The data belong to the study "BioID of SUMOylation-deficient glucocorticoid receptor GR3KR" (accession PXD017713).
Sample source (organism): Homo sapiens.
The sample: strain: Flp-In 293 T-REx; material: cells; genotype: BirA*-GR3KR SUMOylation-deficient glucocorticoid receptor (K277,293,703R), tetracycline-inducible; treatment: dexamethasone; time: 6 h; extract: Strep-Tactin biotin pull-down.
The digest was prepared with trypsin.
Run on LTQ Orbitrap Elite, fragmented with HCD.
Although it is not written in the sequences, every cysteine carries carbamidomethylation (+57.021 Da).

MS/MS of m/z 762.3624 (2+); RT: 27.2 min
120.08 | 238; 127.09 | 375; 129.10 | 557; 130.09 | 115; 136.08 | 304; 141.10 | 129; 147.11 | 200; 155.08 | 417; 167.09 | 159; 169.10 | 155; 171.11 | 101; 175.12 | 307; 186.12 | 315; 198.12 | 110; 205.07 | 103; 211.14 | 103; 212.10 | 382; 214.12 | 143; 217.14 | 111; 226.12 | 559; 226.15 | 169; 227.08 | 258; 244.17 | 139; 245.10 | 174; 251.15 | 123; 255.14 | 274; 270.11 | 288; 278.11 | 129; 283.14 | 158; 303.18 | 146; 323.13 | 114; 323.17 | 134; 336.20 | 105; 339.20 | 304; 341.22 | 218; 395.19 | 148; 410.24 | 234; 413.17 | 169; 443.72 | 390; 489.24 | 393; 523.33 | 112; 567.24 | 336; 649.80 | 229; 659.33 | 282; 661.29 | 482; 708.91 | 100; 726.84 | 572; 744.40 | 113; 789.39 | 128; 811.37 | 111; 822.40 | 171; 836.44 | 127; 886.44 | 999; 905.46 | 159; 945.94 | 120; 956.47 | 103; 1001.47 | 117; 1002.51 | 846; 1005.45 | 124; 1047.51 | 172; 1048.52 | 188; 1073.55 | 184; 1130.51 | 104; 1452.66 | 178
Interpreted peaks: 175.12 = y1 +R; 303.18 = y3 +AG; 489.24 = y5 +GE; 661.29 = y7 +GD; 789.39 = y8 +K; 395.19 = y8^2; 886.44 = y9 +P; 443.72 = y9^2; 1001.47 = y10 +D; 1130.51 = y11 +E; 649.80 = y13^2 +PA; 1452.66 = y15 +PG; 726.84 = y15^2; 169.10 = b2 +AP; 226.12 = b3 +G; 323.17 = b4 +P; 141.10 = a2; 198.12 = a3; 413.17 = int(PAED); 567.24 = int(PGPAED)
Candidate peptides:
  APGPAEDPKGDGEAGR 90%
PTMs: none; Monoisotopic mass: 1522.7012 Da; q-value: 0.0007; Taxon: Homo sapiens; Neutral mass: 1522.710 Da; Residues the ladder does not order: G10-D11, G12-E13, A14-G15